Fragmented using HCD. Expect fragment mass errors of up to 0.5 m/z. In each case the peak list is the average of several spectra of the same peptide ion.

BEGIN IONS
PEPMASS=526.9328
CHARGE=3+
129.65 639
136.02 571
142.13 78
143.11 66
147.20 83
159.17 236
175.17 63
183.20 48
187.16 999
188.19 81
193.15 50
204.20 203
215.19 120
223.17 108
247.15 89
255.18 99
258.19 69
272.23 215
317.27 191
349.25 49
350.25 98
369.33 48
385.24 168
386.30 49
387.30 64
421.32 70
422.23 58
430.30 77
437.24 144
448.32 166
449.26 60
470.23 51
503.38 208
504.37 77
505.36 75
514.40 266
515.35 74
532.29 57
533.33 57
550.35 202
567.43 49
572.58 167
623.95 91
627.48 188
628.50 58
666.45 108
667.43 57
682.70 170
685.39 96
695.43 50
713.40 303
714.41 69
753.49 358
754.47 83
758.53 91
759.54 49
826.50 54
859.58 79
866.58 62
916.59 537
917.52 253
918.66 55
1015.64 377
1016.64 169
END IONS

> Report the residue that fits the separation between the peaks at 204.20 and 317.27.
The step is 113.07; leucine or isoleucine (L/I) has residue mass 113.08 and matches it.

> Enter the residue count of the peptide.
The peptide is 12 residues long.

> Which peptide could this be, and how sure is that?
KEEYYLSYWIGK
Certainty: almost certain, 99%

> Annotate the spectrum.
129.65 b2(2+), 136.02 imm(Y), 147.20 y1, 159.17 imm(W), 187.16 y2-NH3, 204.20 y2, 258.19 b2, 317.27 y3, 387.30 b3, 448.32 b7-H2O(2+), 503.38 y4, 504.37 y4 M+1, 532.29 b4-H2O, 550.35 b4, 666.45 y5, 667.43 y5 M+1, 685.39 a5, 695.43 b5-H2O, 713.40 b5, 714.41 b5 M+1, 753.49 y6, 754.47 y6 M+1, 826.50 b6, 866.58 y7

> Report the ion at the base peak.
Ion y2-NH3 is the peak at m/z 187.16: the last 2 residues (GK), charge 1+ after loss of ammonia.

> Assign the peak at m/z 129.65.
You are looking at b2(2+) at m/z 129.65, which corresponds to the first 2 residues (KE), charge 2+.

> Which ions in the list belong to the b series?
b2, b3, b4, b5 and b6.

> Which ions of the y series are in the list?
y1, y2, y3, y4, y5, y6 and y7.